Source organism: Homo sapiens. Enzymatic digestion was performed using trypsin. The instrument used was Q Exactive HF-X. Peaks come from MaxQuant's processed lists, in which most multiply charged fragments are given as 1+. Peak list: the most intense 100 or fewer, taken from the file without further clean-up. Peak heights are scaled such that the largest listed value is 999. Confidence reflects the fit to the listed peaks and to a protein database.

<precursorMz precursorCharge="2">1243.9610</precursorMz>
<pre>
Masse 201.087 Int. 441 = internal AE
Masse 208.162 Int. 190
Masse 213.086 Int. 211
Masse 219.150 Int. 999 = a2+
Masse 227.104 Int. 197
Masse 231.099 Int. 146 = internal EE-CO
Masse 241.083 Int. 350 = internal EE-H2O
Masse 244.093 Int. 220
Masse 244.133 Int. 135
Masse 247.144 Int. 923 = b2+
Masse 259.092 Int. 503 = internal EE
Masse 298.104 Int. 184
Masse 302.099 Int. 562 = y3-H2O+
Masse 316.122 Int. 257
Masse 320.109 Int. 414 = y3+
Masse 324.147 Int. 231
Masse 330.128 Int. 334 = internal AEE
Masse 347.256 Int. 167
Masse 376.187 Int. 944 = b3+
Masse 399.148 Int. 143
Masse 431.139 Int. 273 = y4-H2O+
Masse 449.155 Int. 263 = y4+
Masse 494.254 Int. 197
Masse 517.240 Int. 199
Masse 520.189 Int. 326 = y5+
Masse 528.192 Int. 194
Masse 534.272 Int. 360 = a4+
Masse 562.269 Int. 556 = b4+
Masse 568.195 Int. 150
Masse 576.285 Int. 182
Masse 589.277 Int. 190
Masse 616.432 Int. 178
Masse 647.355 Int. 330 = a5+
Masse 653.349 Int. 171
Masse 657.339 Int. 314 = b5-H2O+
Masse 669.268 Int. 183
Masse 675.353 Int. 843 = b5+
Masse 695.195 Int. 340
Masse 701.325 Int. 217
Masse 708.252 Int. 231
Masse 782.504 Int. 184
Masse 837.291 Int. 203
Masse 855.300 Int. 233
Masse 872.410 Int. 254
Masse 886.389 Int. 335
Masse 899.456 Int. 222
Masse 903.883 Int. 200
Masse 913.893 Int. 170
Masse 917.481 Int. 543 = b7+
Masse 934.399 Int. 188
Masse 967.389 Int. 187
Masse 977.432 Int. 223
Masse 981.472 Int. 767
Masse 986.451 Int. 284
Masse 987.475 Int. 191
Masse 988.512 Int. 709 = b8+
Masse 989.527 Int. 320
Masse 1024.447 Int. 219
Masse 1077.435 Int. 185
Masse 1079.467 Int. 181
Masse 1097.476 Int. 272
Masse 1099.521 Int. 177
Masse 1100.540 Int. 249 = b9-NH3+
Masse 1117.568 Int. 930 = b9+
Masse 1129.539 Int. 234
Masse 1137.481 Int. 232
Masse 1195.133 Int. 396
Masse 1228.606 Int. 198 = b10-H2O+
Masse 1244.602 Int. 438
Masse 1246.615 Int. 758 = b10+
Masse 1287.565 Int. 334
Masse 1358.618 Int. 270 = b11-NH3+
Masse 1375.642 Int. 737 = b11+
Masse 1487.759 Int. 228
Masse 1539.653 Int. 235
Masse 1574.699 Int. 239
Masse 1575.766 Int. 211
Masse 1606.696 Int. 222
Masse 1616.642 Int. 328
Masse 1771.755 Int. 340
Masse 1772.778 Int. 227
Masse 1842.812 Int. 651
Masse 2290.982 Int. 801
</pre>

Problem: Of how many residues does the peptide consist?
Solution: It has 20 residues.

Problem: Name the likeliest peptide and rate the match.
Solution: FVEWLKNAEEES[Phospho]ES[Phospho]EAEEGD (99%)

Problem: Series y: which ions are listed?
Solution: y3, y4 and y5.

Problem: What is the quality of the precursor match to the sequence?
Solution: m/z (calc) = 1243.9617; error = -0.5 ppm.